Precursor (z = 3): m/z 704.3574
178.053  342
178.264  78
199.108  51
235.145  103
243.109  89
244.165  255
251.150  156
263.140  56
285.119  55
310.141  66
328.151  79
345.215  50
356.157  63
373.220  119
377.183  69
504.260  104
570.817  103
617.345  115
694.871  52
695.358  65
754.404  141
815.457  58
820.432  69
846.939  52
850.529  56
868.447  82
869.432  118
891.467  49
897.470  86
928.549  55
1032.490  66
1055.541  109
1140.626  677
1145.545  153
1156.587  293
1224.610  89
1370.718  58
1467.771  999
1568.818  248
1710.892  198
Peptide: AGNSAAATPTEPDLKDQVTPK
Match confidence: confident, 99%
Modifications: none
Formula: C89H147N25O34
Theoretical neutral mass: 2110.0542 Da
Error: -1.8 ppm
Bonds covered: 12 of 20
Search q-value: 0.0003
Measured neutral mass: 2110.050 Da
Termini: one end was not made by the enzyme
Fragment assignments: 244.17: y2; 345.22: y3; 815.46: y7; 928.55: y8; 1140.63: y10; 570.82: y10++; 1370.72: y12; 1467.77: y13; 1568.82: y14; 820.43: y15++; 1710.89: y16; 891.47: y17++; 243.11: b3; 846.94: y16-H2O++; 199.11: int. TP; 310.14: int. PTE-H2O; 328.15: int. PTE

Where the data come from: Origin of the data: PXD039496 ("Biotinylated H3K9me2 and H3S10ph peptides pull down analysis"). Taxon: Mus musculus. Sample conditions: strain: EGFP-SSC cell line; material: spermatogonial stem cell lysate; treatment: H3K9me2 peptide bait; time: 48 h differentiation co-culture; extract: biotin-streptavidin peptide pull-down, on-bead digest. Digestion of the proteins employed trypsin. The data come from Orbitrap Fusion Lumos. The software merged each recognised isotope cluster into one peak at charge 1.